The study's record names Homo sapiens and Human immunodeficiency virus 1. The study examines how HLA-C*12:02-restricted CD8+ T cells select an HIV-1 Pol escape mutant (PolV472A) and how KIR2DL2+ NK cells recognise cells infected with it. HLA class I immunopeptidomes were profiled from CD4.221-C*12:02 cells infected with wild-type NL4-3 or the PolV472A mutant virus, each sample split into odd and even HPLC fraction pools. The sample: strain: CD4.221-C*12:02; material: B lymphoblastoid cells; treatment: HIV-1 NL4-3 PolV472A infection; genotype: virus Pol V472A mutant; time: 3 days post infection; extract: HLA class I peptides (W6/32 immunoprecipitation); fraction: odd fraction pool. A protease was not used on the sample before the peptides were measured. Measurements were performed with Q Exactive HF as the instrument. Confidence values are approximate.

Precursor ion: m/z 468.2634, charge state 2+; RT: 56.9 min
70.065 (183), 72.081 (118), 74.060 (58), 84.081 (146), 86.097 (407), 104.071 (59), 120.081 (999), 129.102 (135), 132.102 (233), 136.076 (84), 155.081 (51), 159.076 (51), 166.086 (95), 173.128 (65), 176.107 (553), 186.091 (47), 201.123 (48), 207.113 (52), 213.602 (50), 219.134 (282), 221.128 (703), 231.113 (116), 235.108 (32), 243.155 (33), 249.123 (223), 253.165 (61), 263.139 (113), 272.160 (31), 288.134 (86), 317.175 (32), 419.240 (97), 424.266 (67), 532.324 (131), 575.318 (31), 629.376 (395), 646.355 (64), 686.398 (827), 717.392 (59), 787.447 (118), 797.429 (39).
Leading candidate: KAIDFAASL
Chance of being right: 99%
Modifications: none
Calculated mass: 934.5124 Da
Precursor error: -0.1 ppm
Backbone bonds with an ion: 4 of 8
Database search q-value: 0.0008
Protein match: AN1-type zinc finger protein 1 (ZFAND1, Q8TCF1)
Protein positions: 191-199
Neutral mass: 934.512 Da
Residues the ladder does not order: K1-F5
Fragment assignments: 84.081 [immonium K-NH3]; 86.097 [immonium L/I]; 120.081 [immonium F]; 132.102 [y1]; 201.123 [y2-H2O]; 219.134 [y2]; 272.160 [y3-H2O]; 575.318 [b5]; 646.355 [b6]; 717.392 [b7]